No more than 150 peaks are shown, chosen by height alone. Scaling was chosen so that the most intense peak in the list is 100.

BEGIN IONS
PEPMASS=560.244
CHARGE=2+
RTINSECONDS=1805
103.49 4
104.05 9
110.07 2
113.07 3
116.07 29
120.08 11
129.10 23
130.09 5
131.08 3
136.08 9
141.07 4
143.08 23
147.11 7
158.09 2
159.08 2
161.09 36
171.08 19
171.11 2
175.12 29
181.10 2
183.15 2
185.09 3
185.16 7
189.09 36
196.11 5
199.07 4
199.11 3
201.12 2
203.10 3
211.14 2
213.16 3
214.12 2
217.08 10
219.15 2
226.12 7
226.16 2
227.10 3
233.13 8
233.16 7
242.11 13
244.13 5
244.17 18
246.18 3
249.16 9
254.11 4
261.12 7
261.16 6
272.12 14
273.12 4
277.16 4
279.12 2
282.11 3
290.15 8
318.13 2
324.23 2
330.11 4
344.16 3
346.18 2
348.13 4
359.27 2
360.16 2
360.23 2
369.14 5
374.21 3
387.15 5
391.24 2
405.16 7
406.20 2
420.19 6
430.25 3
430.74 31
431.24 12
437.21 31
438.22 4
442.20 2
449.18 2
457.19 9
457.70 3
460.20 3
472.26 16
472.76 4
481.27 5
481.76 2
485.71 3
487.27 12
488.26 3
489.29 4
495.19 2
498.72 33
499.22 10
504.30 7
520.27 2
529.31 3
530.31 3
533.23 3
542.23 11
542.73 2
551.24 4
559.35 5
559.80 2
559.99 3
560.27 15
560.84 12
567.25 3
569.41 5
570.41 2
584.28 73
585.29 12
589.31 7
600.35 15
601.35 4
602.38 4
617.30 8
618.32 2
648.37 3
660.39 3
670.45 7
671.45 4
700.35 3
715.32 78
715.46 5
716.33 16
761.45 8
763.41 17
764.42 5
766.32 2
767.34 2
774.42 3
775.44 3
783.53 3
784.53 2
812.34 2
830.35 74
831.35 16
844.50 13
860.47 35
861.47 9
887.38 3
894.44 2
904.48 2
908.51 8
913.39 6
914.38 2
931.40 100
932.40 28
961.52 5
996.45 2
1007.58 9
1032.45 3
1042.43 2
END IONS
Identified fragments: 175.12 y1+ +R; 290.15 y2+ +D; 437.21 y3+ +F; 584.28 y4+ +F; 715.32 y5+ +M; 931.40 y7+ +TD; 1032.45 y8+ +T; 189.09 b2+ +ST; 405.16 b4+ +TD; 158.09 y1-NH3+; 273.12 y2-NH3+; 420.19 y3-NH3+; 567.25 y4-NH3+; 913.39 y7-H2O+; 457.19 y7-H2O++; 171.08 b2-H2O+; 272.12 b3-H2O+; 387.15 b4-H2O+; 161.09 a2+; 551.24 p-H2O++; 185.09 TT-H2O internal; 199.07 TD-H2O internal; 203.10 TT internal; 217.08 TD internal; 279.12 MF internal; 318.13 TTD internal; 330.11 TDM-H2O internal; 348.13 TDM internal; 104.05 immonium M; 120.08 immonium F; 438.22 y3+ 13C; 457.70 y7-H2O++ 13C; 585.29 y4+ 13C; 716.33 y5+ 13C; 914.38 y7-H2O+ 13C; 932.40 y7+ 13C
What it could be:
#1 STTDMFFDR (99%)
Formula: C48H70N12O17S
Monoisotopic mass: 1118.4703 Da
Bond coverage: 7 of 8
Protein match: TonB-dependent receptor plug (Celly_0667, F0RBA0)
Taxon: Cellulophaga lytica
Neutral mass: 1118.473 Da
Residues whose order the peaks leave open: T3-D4
Probable co-eluting peptide: GTTPYIGWPK [z=2] - 147.11 y1+; 159.08 b2+; 244.17 y2+; 430.25 y3+; 487.27 y4+; 600.35 y5+; 763.41 y6+; 860.47 y7+; 961.52 y8+

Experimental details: Species in the dataset: Cellulophaga lytica and Pseudosulfitobacter pseudonitzschiae. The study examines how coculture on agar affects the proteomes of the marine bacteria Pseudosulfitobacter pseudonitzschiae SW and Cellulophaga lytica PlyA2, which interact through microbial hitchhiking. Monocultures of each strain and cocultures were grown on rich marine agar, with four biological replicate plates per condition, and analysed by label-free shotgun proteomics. Sample conditions: material: cells from agar colonies; medium: RMAR agar (1.2% agar). The digestion used trypsin. Data were collected with HCD fragmentation on Orbitrap Exploris 480.